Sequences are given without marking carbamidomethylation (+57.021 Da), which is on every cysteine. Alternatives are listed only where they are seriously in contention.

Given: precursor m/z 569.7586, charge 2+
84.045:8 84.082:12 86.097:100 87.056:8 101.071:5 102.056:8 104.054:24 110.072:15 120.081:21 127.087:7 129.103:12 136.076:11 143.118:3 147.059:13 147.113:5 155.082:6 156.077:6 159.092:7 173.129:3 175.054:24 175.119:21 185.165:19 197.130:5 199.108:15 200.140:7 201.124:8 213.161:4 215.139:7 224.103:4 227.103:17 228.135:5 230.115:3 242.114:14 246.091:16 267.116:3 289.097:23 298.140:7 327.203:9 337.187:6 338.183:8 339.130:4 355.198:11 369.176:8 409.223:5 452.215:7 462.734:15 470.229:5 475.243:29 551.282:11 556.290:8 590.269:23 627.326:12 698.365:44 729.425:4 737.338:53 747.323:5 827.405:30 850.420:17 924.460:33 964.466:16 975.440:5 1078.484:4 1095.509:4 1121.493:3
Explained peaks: y1 (175.119), y2 (338.183), y3 (475.243), y4 (590.269), y5 (737.338), y5 2+ (369.176), y6 (850.420), y7 (964.466), b1 (175.054), b2 (289.097), a1 (147.059), NI-CO internal (200.140), NI internal (228.135), imm L/I (86.097), imm N (87.056), imm M (104.054), imm H (110.072), imm F (120.081), imm Y (136.076)
Best candidate: [Carbamyl]-MNIFDHYR, 90%
Modifications: carbamylation on the N-terminus | Formula: C50H71N15O14S | Theoretical neutral mass: 1137.5026 Da | Precursor error: +0.1 ppm | Bond coverage: 7 of 7

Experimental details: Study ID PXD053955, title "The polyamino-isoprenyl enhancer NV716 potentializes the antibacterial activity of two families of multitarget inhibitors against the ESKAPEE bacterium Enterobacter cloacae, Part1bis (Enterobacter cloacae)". The biological material was derived from Enterobacter cloacae. Recorded for this sample: strain: ATCC 23355; material: cell lysate; extract: streptavidin enrichment of click-labelled proteins. Digest: trypsin. Run on Q Exactive Plus. Fragment peaks have been charge-reduced to 1+ wherever their charge could be determined.